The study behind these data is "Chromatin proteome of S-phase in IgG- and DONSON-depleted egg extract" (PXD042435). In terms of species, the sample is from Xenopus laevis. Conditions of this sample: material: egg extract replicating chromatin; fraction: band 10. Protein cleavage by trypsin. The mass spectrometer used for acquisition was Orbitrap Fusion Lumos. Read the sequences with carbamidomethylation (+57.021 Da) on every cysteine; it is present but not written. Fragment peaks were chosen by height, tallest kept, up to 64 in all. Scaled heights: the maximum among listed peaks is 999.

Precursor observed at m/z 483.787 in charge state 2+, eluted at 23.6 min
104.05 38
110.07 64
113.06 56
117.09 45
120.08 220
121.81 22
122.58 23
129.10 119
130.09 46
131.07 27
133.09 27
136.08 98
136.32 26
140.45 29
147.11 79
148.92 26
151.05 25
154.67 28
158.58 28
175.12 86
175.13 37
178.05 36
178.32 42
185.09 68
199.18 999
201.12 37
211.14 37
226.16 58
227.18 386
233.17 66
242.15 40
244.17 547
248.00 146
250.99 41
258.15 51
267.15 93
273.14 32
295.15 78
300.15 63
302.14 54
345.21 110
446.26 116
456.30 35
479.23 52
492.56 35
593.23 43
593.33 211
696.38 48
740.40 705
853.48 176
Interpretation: ILFFTTPK, 0.99
Calculated mass: 965.5586 Da
Bond coverage: 7 of 7
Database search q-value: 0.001
What each peak is: [(120.08, "imm. F"), (129.10, "y1-H2O"), (130.09, "y1-NH3"), (147.11, "y1"), (199.18, "a2"), (226.16, "y2-H2O"), (227.18, "b2"), (244.17, "y2"), (267.15, "int FF-CO"), (295.15, "int FF"), (345.21, "y3"), (446.26, "y4"), (593.33, "y5"), (740.40, "y6"), (853.48, "y7")]